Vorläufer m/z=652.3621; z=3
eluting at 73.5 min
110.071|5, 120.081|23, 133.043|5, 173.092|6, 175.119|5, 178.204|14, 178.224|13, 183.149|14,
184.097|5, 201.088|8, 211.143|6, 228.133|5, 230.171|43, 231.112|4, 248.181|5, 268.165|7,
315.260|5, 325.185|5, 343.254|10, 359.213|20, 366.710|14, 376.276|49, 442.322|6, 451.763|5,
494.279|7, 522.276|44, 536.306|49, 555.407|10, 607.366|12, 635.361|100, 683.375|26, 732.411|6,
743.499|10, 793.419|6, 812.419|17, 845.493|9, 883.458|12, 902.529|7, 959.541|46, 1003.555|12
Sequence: (+229.16)-EYLPIGGLAEFC(+57.02)K(+229.16), probability 0.99
PTMs: a TMT 6/10/11-plex tag on the N-terminus, carbamidomethylation on C12 and a TMT 6/10/11-plex tag on K13 | Molecular formula: C85[13C]8H145N17[15N]2O24S | Calculated mass: 1954.0640 Da | Mass error: +0.3 ppm | Bonds covered: 11 of 12 | Protein match: Aspartate aminotransferase, mitochondrial (Got2, P05202) | Position in protein: 95-107 | Taxon: Mus musculus | Neutral mass: 1954.064 Da | Order taken from the database: none
Fragment ions:
y1: 376.276
y2: 536.306
y3: 683.375
y4: 812.419
y5: 883.458
b1: 359.213
b2: 522.276
b3: 635.361
b4: 732.411
b5: 845.493
b7: 959.541
a2: 494.279
a3: 607.366
internal AE-CO: 173.092
internal LP-CO: 183.149
internal AE: 201.088
internal LP: 211.143
internal IGG: 228.133
internal PIG: 268.165
internal PIGG: 325.185
imm. F: 120.081
imm. C(cam): 133.043
whole tag: 230.171

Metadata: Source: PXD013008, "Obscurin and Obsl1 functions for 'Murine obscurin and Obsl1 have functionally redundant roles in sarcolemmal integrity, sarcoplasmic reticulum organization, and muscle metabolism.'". The sample is from Mus musculus. Whole muscle lysed, acto-myosin removed by precipitation, trypsin digest, isobaric TMT labelling, pooled and fractionated by high pH reverse phase; nano UPLC C18 on Orbitrap with HCD and EThcD fragmentation. Sample details: run type: fraction series; material: soleus muscle. The protease here was trypsin. Setup: LTQ Orbitrap Elite, HCD.